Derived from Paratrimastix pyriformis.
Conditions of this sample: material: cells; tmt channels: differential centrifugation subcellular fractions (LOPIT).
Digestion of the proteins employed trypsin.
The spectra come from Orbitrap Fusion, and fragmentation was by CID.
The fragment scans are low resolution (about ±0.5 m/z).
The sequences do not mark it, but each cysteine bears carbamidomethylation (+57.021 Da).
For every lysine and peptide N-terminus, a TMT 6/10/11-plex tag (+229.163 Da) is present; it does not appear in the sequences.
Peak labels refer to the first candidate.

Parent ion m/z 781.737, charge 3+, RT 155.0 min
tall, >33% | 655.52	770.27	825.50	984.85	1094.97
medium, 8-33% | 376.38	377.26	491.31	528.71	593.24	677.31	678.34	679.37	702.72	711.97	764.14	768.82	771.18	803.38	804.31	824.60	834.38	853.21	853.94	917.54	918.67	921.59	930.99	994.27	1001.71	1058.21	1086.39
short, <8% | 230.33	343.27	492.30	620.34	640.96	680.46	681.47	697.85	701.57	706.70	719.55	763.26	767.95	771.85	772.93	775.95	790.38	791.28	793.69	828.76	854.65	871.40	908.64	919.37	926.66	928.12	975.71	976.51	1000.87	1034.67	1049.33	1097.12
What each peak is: 343.27 b1+ | 376.38 y1+ | 377.26 y1+ 13C | 491.31 y2+ | 492.30 y2+ 13C | 593.24 y8++ | 620.34 y3+ | 655.52 b9++ | 677.31 y4+ | 711.97 b10++ | 775.95 p-H2O+++ | 790.38 y5+ | 803.38 b5+ | 804.31 b5+ 13C | 834.38 b12++ | 908.64 y13++ | 921.59 y6+ | 984.85 b15++ | 1034.67 y7+
Likeliest peptide: LGQCDLIEEIMIGEDK plus a sodium ion in place of a proton (+21.982 Da), site not determined
Certainty: strong, 90%
Protein match: CCT-beta (PAPYR_4665, A0ABQ8UPV6)
Organism: Paratrimastix pyriformis